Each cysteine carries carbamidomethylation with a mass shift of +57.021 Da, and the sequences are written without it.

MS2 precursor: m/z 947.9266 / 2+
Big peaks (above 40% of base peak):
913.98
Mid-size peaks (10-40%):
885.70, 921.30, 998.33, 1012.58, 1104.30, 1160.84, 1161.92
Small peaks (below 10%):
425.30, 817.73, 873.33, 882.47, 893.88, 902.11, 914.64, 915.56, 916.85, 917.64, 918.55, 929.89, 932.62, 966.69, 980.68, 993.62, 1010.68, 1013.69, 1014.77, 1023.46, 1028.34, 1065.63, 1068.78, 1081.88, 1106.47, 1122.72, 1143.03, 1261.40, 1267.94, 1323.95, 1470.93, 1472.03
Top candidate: FNYFYFQGTEEFFR, 90%
Chemical formula: C94H115N19O24
Monoisotopic mass: 1893.8362 Da
Explained intensity: 21%
Bonds covered: 6 of 13
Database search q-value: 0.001
Protein match: etheroleic acid synthase (CYP74J1, D8T6U4)
Location: 74-87
Order taken from the database: F1-N2, G8-R14
Fragment annotation: 425.30: b3; 817.73: y12^2+; 882.47: b6; 885.70: y7; 993.62: b7-NH3; 1010.68: b7; 1160.84: y9; 1161.92: y9 iso1; 1323.95: y10; 1470.93: y11

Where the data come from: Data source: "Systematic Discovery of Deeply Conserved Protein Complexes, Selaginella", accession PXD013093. The sample under study is from Selaginella moellendorffii. Sample conditions: run type: fraction series; material: green tissue; extract: native protein extract, size exclusion chromatography; fraction: SEC fraction 33. Protease used: trypsin. Data acquired on Orbitrap Fusion Lumos. Fragment m/z values are accurate only to about 0.5.